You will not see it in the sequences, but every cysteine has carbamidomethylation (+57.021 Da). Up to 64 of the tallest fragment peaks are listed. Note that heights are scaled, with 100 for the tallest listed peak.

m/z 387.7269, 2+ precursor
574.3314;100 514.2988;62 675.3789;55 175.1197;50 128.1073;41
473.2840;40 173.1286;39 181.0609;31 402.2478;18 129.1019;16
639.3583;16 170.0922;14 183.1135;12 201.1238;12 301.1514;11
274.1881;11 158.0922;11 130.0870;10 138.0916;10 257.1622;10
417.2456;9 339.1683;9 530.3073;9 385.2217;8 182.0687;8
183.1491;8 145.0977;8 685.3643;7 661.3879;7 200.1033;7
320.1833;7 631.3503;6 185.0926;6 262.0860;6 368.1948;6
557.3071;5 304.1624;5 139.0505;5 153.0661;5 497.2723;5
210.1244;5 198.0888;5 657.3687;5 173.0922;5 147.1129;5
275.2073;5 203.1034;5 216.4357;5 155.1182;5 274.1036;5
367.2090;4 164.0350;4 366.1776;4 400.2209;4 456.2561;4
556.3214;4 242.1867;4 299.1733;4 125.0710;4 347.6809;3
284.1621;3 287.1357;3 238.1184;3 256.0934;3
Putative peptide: VTTAQVR
Est. probability: 99%
Runners-up: -
Modifications: none; Formula: C32H59N11O11; Theoretical neutral mass: 773.4396 Da; Precursor mass error: -0.4 ppm; Explained intensity: 54%; Cleavages seen: 6 of 6; Source protein: Large ribosomal subunit protein uL11 (rplK, B4EYV3); Position in protein: 101-107; Taxon: Proteus mirabilis; Precursor neutral mass: 773.439 Da; Stretches of unproven order: none
Fragment annotation: 145.0977 int. TA-CO, 158.0922 y1-NH3, 173.0922 int. TA, 173.1286 a2, 175.1197 y1, 183.1135 b2-H2O, 185.0926 int. TT-H2O, 200.1033 int. AQ, 201.1238 b2, 203.1034 int. TT, 257.1622 y2-NH3, 274.1881 y2, 284.1621 b3-H2O, 299.1733 int. AQV, 301.1514 int. TAQ, 385.2217 y3-NH3, 400.2209 int. TAQV, 402.2478 y3, 456.2561 y4-NH3, 473.2840 y4, 556.3214 y5-H2O, 557.3071 y5-NH3, 574.3314 y5, 657.3687 y6-H2O, 675.3789 y6

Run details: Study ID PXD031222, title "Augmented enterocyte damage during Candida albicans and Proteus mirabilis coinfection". The study's record names Candida albicans and Proteus mirabilis HI4320. Sample details: strain: HI4320; medium: KBM cell culture medium; treatment: none (unconditioned medium); time: 5 h. The proteins had been digested by trypsin. The mass spectrometer was Q Exactive HF.